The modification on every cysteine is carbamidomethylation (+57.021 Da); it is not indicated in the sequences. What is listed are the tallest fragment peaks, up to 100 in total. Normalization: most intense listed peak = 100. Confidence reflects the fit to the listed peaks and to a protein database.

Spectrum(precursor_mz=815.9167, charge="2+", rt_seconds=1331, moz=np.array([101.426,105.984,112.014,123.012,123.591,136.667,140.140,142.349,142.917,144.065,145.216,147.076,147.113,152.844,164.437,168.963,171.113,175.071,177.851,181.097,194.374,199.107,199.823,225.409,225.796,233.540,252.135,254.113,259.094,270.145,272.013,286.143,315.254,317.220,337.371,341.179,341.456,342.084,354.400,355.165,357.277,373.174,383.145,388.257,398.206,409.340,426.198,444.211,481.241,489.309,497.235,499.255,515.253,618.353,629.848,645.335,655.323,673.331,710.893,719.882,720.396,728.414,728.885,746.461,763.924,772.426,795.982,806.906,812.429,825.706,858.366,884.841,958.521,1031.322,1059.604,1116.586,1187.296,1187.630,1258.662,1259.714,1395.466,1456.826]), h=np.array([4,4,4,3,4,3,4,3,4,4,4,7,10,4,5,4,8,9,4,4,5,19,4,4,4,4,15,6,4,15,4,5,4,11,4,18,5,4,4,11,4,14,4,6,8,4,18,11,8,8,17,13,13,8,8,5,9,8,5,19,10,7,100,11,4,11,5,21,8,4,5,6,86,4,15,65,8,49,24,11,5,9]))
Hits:
- SSPTAAGTPN(+0.98)KETAGLK, 99%
Modifications: deamidation on N10; Formula: C68H115N19O27; Precursor mass error: -1.3 ppm; From protein: Caldesmon (CALD1, Q05682); Residues: 723-739
Peak annotations:
a2 147.08
y1 147.11
int(GL) 171.11
b2 175.07
int(PT-18) 181.10
int(PT) 199.11
int(PTA-18) 252.14
b3-18 254.11
int(PTA) 270.15
int(SPT) 286.14
y3 317.22
b4-18 355.17
b4 373.17
y4 388.26
int(PTAAG) 398.21
b5-18 426.20
b5 444.21
y5 489.31
b6-18 497.24
int(PTAAGT) 499.26
b6 515.25
y6 618.35
y15-18^2 719.88
y15^2 728.89
precursor-18^2 806.91
y9 958.52
y11 1116.59
y12 1187.63
y13 1258.66

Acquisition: The origin of the sample is Homo sapiens. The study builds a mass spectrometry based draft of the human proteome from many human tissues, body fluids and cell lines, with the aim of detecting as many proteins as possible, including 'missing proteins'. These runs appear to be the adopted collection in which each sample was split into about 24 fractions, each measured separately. Fragmentation = HCD.